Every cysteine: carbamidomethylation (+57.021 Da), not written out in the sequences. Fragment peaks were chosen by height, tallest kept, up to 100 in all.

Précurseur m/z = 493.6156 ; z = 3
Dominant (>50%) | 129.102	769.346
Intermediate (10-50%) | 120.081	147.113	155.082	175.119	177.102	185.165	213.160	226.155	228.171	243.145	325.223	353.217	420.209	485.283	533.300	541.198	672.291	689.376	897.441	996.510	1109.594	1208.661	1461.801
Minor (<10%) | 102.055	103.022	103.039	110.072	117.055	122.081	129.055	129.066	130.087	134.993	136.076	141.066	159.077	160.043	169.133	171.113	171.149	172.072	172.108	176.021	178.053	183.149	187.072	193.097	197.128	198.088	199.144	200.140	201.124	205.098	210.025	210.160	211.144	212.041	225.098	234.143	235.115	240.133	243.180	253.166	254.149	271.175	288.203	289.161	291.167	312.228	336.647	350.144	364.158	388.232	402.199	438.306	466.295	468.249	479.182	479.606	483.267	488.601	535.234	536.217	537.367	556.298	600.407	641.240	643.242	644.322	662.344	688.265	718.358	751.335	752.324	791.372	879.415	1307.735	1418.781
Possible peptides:
1) [+43.0058]-KVVIVKPHDEGSK, probability 90%
Elemental formula: C65H111N19O20
Backbone bonds with an ion: 12 of 12
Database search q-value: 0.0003
Neutral mass: 1477.825 Da
Order not shown by the fragments: none
Identified fragments:
129.102 y1-H2O
769.346 y7
325.223 internal-VKP
897.441 y8
1109.594 y10
1208.661 y11
996.510 y9
147.113 y1
672.291 y6
420.209 y4
353.217 b3-NH3
130.087 y1-NH3
312.228 internal-VVI
254.149 b2-NH3
1307.735 y12
271.175 b2
438.306 internal-IVKP
535.234 y5
102.055 immonium E
751.335 y7-H2O
291.167 y3
253.166 b2-H2O
110.072 immonium H
172.108 b1
243.180 a2
350.144 internal-PHD
402.199 y4-H2O
752.324 y7-NH3
234.143 y2
336.647 y6^2+

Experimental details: Species in the dataset: Chlamydomonas reinhardtii and Saccharomyces cerevisiae. Sample details: material: cell lysate; medium: full medium with 2% glucose; extract: GFP-Trap co-immunoprecipitation, on-bead tryptic digest. The digestion used trypsin. Data acquired on Q Exactive HF. Multiply charged fragments may be listed at their singly charged m/z, since the data were charge-deconvoluted.